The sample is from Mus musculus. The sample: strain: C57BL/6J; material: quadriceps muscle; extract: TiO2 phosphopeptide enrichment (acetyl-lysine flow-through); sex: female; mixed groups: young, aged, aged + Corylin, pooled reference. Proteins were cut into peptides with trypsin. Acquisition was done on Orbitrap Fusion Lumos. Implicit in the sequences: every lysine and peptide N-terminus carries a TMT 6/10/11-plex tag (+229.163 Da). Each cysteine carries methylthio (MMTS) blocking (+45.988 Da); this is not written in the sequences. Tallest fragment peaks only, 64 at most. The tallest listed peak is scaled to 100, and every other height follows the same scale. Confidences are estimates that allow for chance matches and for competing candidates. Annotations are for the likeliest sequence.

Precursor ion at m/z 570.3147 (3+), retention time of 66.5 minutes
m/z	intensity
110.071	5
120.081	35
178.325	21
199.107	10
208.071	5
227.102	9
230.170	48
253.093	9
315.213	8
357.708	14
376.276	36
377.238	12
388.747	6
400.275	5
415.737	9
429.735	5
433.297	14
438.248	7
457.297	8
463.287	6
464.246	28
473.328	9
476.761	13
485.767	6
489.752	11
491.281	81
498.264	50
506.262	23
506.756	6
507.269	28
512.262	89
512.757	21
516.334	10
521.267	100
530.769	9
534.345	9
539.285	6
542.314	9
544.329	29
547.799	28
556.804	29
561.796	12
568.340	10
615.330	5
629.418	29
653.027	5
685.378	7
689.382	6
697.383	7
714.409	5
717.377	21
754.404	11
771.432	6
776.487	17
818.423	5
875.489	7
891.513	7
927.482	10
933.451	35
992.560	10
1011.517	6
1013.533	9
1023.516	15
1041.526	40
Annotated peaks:
  120.081 imm(F)
  230.170 tag ion
  315.213 y4++
  376.276 y1
  377.238 b1
  388.747 y5++
  433.297 y2
  463.287 a2
  491.281 b2
  516.334 y3
  629.418 y4
  689.382 a4
  717.377 b4
  776.487 y5
  818.423 b5
  891.513 y6
  933.451 b6
  992.560 y7
Peptide: FNPETDFLT[Dehydrated]GK [0.75]; alternatively something else [0.25]
Observed mass: 1707.922 Da